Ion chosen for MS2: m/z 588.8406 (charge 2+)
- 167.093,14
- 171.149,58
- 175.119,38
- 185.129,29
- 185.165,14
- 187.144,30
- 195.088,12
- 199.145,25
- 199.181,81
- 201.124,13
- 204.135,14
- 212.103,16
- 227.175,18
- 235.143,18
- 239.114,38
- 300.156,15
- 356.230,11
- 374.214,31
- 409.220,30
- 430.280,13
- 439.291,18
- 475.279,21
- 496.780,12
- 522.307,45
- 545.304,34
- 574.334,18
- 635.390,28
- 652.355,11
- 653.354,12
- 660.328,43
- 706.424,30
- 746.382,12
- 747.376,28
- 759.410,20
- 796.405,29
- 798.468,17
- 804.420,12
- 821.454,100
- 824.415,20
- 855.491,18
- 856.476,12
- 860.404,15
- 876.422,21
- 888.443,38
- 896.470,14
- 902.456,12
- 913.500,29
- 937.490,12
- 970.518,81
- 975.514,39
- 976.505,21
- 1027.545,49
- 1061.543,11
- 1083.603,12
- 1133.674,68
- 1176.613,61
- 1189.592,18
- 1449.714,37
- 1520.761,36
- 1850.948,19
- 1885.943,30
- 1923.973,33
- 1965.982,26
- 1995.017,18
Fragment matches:
y1 175.119
b2 185.129
int DAL 300.156
b3 356.230
y3 409.220
y8++ 496.780
y4 522.307
y5 635.390
y6 706.424
y7-NH3 804.420
y7 821.454
Possible sequences:
* LAK(+43.01)DALLAYR | fairly high
Precursor error: +0.3 ppm | Matched intensity: 20% | Bonds covered: 7 of 9 | Protein match: Phosphoenolpyruvate carboxylase (ppc, Q9HXV3) | Residues: 659-668 | Organism: Pseudomonas aeruginosa | Neutral mass: 1175.667 Da

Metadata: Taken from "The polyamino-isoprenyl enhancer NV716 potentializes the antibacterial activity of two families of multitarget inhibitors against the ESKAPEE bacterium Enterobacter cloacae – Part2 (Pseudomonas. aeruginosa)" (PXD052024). Sample source (organism): Pseudomonas aeruginosa BWHPSA046. Recorded for this sample: strain: PAO1; material: total cell lysate; extract: streptavidin enrichment of desthiobiotin-clicked proteins. Enzyme: trypsin. Instrument for these spectra: Q Exactive Plus. Charge deconvolution was applied to those fragments whose charge was readable.